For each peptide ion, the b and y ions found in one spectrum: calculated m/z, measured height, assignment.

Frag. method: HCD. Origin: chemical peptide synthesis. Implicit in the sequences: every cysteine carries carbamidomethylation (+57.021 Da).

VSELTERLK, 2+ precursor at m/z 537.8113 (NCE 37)
MZ=975.547 int=84 ion=y8
MZ=928.510 int=1 ion=b8
MZ=888.515 int=59 ion=y7
MZ=815.426 int=6 ion=b7
MZ=759.472 int=79 ion=y6
MZ=646.388 int=100 ion=y5
MZ=545.341 int=24 ion=y4
MZ=488.277 int=34 ion=y8 2+
MZ=444.761 int=8 ion=y7 2+
MZ=429.234 int=1 ion=b4
MZ=416.298 int=18 ion=y3
MZ=380.240 int=14 ion=y6 2+
MZ=323.698 int=4 ion=y5 2+
MZ=316.150 int=10 ion=b3
MZ=260.197 int=4 ion=y2
MZ=187.108 int=27 ion=b2
MZ=147.113 int=8 ion=y1

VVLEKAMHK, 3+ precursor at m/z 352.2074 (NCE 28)
MZ=856.471 int=16 ion=y7
MZ=743.387 int=75 ion=y6
MZ=614.344 int=71 ion=y5
MZ=486.249 int=48 ion=y4
MZ=478.273 int=35 ion=y8 2+
MZ=428.739 int=100 ion=y7 2+
MZ=372.197 int=16 ion=y6 2+
MZ=284.172 int=35 ion=y2
MZ=199.144 int=37 ion=b2
MZ=147.113 int=75 ion=y1

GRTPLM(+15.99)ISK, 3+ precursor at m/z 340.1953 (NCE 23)
MZ=672.350 int=12 ion=b6
MZ=607.348 int=9 ion=y5
MZ=525.314 int=85 ion=b5
MZ=494.264 int=100 ion=y4
MZ=481.279 int=4 ion=y8 2+
MZ=412.230 int=3 ion=b4
MZ=352.704 int=3 ion=y6 2+
MZ=347.229 int=66 ion=y3
MZ=336.679 int=15 ion=b6 2+
MZ=315.178 int=97 ion=b3
MZ=263.161 int=6 ion=b5 2+
MZ=247.636 int=4 ion=y4 2+
MZ=234.145 int=61 ion=y2
MZ=214.130 int=6 ion=b2
MZ=206.619 int=11 ion=b4 2+
MZ=174.118 int=3 ion=y3 2+
MZ=147.113 int=30 ion=y1

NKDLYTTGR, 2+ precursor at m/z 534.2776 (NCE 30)
MZ=825.410 int=100 ion=y7
MZ=710.383 int=32 ion=y6
MZ=597.299 int=28 ion=y5
MZ=477.256 int=17 ion=y8 2+
MZ=471.256 int=5 ion=b4
MZ=434.236 int=13 ion=y4
MZ=358.172 int=12 ion=b3
MZ=333.188 int=2 ion=y3
MZ=243.145 int=11 ion=b2
MZ=232.140 int=3 ion=y2
MZ=175.119 int=11 ion=y1

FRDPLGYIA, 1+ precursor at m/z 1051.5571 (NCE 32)
MZ=962.509 int=11 ion=b8
MZ=849.425 int=17 ion=b7
MZ=686.362 int=8 ion=b6
MZ=633.361 int=13 ion=y6
MZ=419.204 int=100 ion=b3
MZ=304.177 int=22 ion=b2

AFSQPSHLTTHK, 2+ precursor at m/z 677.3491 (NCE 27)
MZ=1135.585 int=12 ion=y10
MZ=920.495 int=100 ion=y8
MZ=868.431 int=7 ion=b8
MZ=641.831 int=8 ion=y11 2+
MZ=604.296 int=7 ion=b11 2+
MZ=568.296 int=39 ion=y10 2+
MZ=524.780 int=6 ion=y9 2+
MZ=460.751 int=10 ion=y8 2+
MZ=434.203 int=7 ion=b4
MZ=385.219 int=6 ion=y3
MZ=306.145 int=6 ion=b3
MZ=284.172 int=5 ion=y2
MZ=219.113 int=26 ion=b2
MZ=147.113 int=9 ion=y1

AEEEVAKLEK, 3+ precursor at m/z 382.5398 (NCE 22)
MZ=945.525 int=1 ion=y8
MZ=870.457 int=1 ion=b8
MZ=816.483 int=6 ion=y7
MZ=757.373 int=1 ion=b7
MZ=687.440 int=14 ion=y6
MZ=629.278 int=1 ion=b6
MZ=588.372 int=17 ion=y5
MZ=558.241 int=1 ion=b5
MZ=537.787 int=68 ion=y9 2+
MZ=517.334 int=7 ion=y4
MZ=473.266 int=100 ion=y8 2+
MZ=459.172 int=2 ion=b4
MZ=408.745 int=10 ion=y7 2+
MZ=389.239 int=7 ion=y3
MZ=344.224 int=7 ion=y6 2+
MZ=330.130 int=1 ion=b3
MZ=294.689 int=3 ion=y5 2+
MZ=276.155 int=3 ion=y2
MZ=259.171 int=1 ion=y4 2+
MZ=201.087 int=37 ion=b2
MZ=147.113 int=9 ion=y1

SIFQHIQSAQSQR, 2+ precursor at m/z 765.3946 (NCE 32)
MZ=1329.666 int=8 ion=y11
MZ=1182.597 int=14 ion=y10
MZ=1140.580 int=1 ion=b10
MZ=1054.539 int=57 ion=y9
MZ=1012.521 int=2 ion=b9
MZ=941.484 int=3 ion=b8
MZ=917.480 int=75 ion=y8
MZ=854.452 int=6 ion=b7
MZ=804.396 int=100 ion=y7
MZ=726.393 int=17 ion=b6
MZ=721.879 int=2 ion=y12 2+
MZ=678.339 int=2 ion=b12 2+
MZ=676.337 int=42 ion=y6
MZ=665.337 int=29 ion=y11 2+
MZ=614.309 int=14 ion=b11 2+
MZ=613.309 int=36 ion=b5
MZ=591.802 int=5 ion=y10 2+
MZ=589.305 int=16 ion=y5
MZ=527.773 int=44 ion=y9 2+
MZ=518.268 int=9 ion=y4
MZ=476.250 int=6 ion=b4
MZ=390.210 int=14 ion=y3
MZ=348.192 int=13 ion=b3
MZ=303.178 int=8 ion=y2
MZ=201.123 int=32 ion=b2
MZ=175.119 int=17 ion=y1

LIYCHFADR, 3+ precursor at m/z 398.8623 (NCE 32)
MZ=968.404 int=14 ion=y7
MZ=805.341 int=49 ion=y6
MZ=645.310 int=100 ion=y5
MZ=541.248 int=18 ion=y8 2+
MZ=508.251 int=86 ion=y4
MZ=484.706 int=62 ion=y7 2+
MZ=403.174 int=61 ion=y6 2+
MZ=361.183 int=33 ion=y3
MZ=323.159 int=82 ion=y5 2+
MZ=290.146 int=5 ion=y2
MZ=227.175 int=11 ion=b2
MZ=181.095 int=36 ion=y3 2+
MZ=175.119 int=49 ion=y1

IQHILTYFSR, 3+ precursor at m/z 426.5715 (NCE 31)
MZ=899.499 int=15 ion=y7
MZ=869.488 int=1 ion=b7
MZ=786.414 int=24 ion=y6
MZ=706.425 int=6 ion=b6
MZ=673.330 int=63 ion=y5
MZ=605.377 int=10 ion=b5
MZ=572.283 int=70 ion=y4
MZ=518.782 int=3 ion=y8 2+
MZ=492.293 int=34 ion=b4
MZ=409.219 int=100 ion=y3
MZ=379.209 int=89 ion=b3
MZ=353.716 int=2 ion=b6 2+
MZ=303.192 int=1 ion=b5 2+
MZ=286.645 int=3 ion=y4 2+
MZ=262.151 int=36 ion=y2
MZ=246.650 int=1 ion=b4 2+
MZ=242.150 int=4 ion=b2
MZ=205.113 int=3 ion=y3 2+
MZ=175.119 int=21 ion=y1

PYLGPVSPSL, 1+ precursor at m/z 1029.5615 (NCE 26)
MZ=932.509 int=4 ion=y9
MZ=898.467 int=11 ion=b9
MZ=811.435 int=6 ion=b8
MZ=769.445 int=23 ion=y8
MZ=714.382 int=100 ion=b7
MZ=656.361 int=52 ion=y7
MZ=627.350 int=42 ion=b6
MZ=599.340 int=50 ion=y6
MZ=528.282 int=4 ion=b5
MZ=431.229 int=12 ion=b4
MZ=403.219 int=15 ion=y4
MZ=374.207 int=10 ion=b3
MZ=316.187 int=20 ion=y3
MZ=261.123 int=5 ion=b2
MZ=219.134 int=1 ion=y2

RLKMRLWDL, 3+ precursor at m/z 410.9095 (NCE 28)
MZ=833.434 int=1 ion=y6
MZ=550.313 int=100 ion=b8 2+
MZ=492.800 int=10 ion=b7 2+
MZ=481.268 int=1 ion=y7 2+
MZ=399.760 int=3 ion=b6 2+
MZ=398.287 int=1 ion=b3
MZ=343.218 int=8 ion=b5 2+
MZ=270.192 int=1 ion=b2
MZ=247.129 int=3 ion=y2
MZ=132.102 int=10 ion=y1